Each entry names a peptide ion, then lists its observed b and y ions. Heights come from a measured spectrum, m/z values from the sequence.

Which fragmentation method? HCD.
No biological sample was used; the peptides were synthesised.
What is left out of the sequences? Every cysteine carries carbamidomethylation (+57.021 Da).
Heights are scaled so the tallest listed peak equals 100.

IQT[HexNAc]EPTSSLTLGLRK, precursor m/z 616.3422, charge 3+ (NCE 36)
242.15 55 b2
303.21 3 y2
473.32 15 y4
487.80 1 y9(2+)
538.33 3 y10(2+)
586.40 10 y5
586.85 61 y11(2+)
651.37 3 y12(2+)
687.45 15 y6
800.54 7 y7
887.57 9 y8
974.60 16 y9
1075.65 9 y10
1172.70 100 y11
1301.74 11 y12

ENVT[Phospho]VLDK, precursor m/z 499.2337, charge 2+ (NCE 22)
147.11 37 y1
244.09 38 b2
262.14 91 y2
343.16 10 b3
375.22 100 y3
377.69 28 y6(2+)
434.71 10 y7(2+)
474.29 36 y4
623.24 4 b5
655.31 93 y5
754.37 40 y6
868.42 9 y7

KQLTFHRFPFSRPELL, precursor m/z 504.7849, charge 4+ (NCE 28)
132.10 43 y1
245.19 5 y2
353.53 2 b8(3+)
370.24 1 b3
434.91 2 b10(3+)
466.93 2 y11(3+)
471.29 4 b4
515.95 5 y12(3+)
529.80 5 b8(2+)
587.33 2 y14(3+)
591.32 92 b14(3+)
629.01 100 b15(3+)
630.01 18 y15(3+)
631.36 5 y10(2+)
651.86 2 b10(2+)
699.89 7 y11(2+)
714.41 8 y6
773.43 2 b12(2+)
823.94 2 y13(2+)
886.47 1 b14(2+)

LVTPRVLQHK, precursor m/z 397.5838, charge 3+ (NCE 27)
147.11 7 y1
213.16 10 b2
284.17 6 y2
439.27 14 y7(2+)
489.80 100 y8(2+)
522.82 1 b9(2+)
539.33 50 y9(2+)
567.36 2 b5
877.54 2 y7